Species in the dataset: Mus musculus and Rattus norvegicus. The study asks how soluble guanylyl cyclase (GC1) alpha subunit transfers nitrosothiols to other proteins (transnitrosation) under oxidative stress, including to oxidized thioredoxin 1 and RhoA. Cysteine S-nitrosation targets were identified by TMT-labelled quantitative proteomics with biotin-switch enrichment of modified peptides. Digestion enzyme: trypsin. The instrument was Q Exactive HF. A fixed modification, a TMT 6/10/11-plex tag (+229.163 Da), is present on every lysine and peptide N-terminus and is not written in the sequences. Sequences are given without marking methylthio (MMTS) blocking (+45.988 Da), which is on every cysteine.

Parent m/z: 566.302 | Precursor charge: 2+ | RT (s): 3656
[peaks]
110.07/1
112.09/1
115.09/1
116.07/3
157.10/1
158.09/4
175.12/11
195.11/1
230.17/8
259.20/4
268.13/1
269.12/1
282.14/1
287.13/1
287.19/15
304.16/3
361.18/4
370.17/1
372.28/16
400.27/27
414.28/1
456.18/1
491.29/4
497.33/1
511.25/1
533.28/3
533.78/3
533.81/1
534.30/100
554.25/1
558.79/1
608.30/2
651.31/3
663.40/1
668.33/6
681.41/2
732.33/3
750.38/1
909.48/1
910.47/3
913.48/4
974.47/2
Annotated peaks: 175.12: y1 | 304.16: y2 | 732.33: y6 | 287.19: b1 | 400.27: b2 | 497.33: b3 | 681.41: b5 | 158.09: y1-NH3 | 287.13: y2-NH3 | 668.33: y6-CH4SO | 663.40: b5-H2O | 259.20: a1 | 372.28: a2 | 534.30: precursor-CH4SO^2+ | 282.14: int. PPS | 112.09: imm R-NH3 | 230.17: cleaved tag
Suggested sequence: GLPPSM[Oxidation]ER, 0.99
Elemental formula: C45[13C]4H83N12[15N]O15S
Theoretical neutral mass: 1130.5957 Da
Share of listed intensity explained: 82%
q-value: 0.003
Neutral mass: 1130.589 Da